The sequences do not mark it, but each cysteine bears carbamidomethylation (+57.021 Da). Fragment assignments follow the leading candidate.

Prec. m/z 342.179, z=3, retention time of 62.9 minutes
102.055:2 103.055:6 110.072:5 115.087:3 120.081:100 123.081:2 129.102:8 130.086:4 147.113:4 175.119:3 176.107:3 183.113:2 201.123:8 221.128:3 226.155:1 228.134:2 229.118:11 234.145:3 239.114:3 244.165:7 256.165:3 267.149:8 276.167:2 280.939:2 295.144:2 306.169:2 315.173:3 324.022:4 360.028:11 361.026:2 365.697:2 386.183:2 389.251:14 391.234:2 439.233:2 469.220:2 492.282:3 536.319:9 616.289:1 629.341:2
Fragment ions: {"147.113": "y1 +K", "244.165": "y2 +P", "391.234": "y3 +F", "492.282": "y4 +T", "629.341": "y5 +H", "315.173": "y5^2", "365.697": "y6^2 +T", "439.233": "y7^2 +F", "295.144": "b2 +FF", "129.102": "y1-H2O", "130.086": "y1-NH3", "226.155": "y2-H2O", "306.169": "y5-H2O^2", "616.289": "b5-H2O", "267.149": "a2", "239.114": "int(TH)", "386.183": "int(FTH)", "110.072": "imm. H", "120.081": "imm. F"}
ID: FFTHTFPK, probability 99%
Modifications: none
Formula: C52H69N11O11
Monoisotopic mass: 1023.5178 Da
Protein: Histidine-rich glycoprotein (HRG, P04196)
Precursor neutral mass: 1023.515 Da

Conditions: Sample source (organism): Homo sapiens. Note that fragmentation was by HCD.